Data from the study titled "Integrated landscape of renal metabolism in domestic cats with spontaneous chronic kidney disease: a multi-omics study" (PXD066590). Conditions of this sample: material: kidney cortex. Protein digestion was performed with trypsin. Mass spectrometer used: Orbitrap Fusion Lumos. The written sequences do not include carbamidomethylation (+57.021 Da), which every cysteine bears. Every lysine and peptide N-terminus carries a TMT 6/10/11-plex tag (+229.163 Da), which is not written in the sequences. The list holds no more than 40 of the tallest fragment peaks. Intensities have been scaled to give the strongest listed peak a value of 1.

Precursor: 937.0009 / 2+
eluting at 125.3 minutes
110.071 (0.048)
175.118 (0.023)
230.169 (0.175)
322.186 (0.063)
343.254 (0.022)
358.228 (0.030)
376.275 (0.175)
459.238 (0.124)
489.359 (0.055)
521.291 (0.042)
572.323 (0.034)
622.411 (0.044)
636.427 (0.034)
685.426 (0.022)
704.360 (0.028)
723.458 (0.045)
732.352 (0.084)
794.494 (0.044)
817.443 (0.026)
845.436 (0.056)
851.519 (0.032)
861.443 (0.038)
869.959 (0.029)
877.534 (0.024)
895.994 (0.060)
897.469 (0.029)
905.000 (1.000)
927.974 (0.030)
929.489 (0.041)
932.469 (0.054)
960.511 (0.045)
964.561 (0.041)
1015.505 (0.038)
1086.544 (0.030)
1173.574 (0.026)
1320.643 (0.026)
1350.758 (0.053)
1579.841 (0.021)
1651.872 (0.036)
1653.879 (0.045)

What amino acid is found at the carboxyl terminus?
Residue: lysine (K).

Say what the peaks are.
376.275 y1, 489.359 y2, 636.427 y3, 723.458 y4, 794.494 y5, 459.238 b3, 572.323 b4, 732.352 b5, 845.436 b6, 932.469 b7, 877.534 y6-CH4SO, 964.561 y7-CH4SO, 1350.758 y10-CH4SO, 1015.505 b8-CH4SO, 1086.544 b9-CH4SO, 1173.574 b10-CH4SO, 1320.643 b11-CH4SO, 704.360 a5, 817.443 a6, 905.000 parent-CH4SO^2+, 230.169 whole tag

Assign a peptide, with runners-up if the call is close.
{"GGDLCLSM[Oxidation]ASFLK": "99%"}

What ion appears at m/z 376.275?
m/z 376.275 represents y1, namely the last residue (K), charge 1+.

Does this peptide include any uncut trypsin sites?
No site was missed.

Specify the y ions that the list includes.
y1, y2, y3, y4 and y5.